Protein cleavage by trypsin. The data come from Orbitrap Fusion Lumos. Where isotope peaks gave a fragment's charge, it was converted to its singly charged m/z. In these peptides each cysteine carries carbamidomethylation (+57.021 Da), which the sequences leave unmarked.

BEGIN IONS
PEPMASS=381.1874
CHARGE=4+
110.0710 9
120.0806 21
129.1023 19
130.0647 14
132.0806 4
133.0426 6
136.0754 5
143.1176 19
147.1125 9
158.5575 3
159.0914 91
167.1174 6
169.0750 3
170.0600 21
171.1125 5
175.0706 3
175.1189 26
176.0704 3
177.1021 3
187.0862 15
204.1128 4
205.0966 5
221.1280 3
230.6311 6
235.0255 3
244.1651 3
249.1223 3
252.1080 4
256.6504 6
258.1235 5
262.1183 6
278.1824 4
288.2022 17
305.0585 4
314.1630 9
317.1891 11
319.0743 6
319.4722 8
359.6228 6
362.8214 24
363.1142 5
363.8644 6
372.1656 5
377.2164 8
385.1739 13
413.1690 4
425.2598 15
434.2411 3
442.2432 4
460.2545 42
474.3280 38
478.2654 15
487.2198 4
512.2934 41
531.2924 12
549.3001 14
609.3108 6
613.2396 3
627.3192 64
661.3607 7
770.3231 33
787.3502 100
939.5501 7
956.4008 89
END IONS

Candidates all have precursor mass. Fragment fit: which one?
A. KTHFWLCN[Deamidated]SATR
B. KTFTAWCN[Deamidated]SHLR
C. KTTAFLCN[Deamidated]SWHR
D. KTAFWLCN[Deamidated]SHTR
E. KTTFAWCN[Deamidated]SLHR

B, sequence KTFTAWCN[Deamidated]SHLR. Totals of matched b and y ions: 2 for A, 12 for B, 3 for C, 1 for D and 10 for E.

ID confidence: confident, 99%
Peak annotations: y1 = 175.1189; y2 = 288.2022; y3 = 425.2598; y4 = 512.2934; y4^2 = 256.6504; y5 = 627.3192; y5^2 = 314.1630; y6 = 787.3502; y7^2 = 487.2198; b3 = 377.2164; b4 = 478.2654; b5 = 549.3001; y5-18 = 609.3108; y6-17 = 770.3231; y6-18^2 = 385.1739; y7-17 = 956.4008; b4-18 = 460.2545; b4-18^2 = 230.6311; b5-18 = 531.2924; int. TF-28 = 221.1280; int. TF = 249.1223; int. AW = 258.1235; H immonium = 110.0710; F immonium = 120.0806; C(cam) immonium = 133.0426; W immonium = 159.0914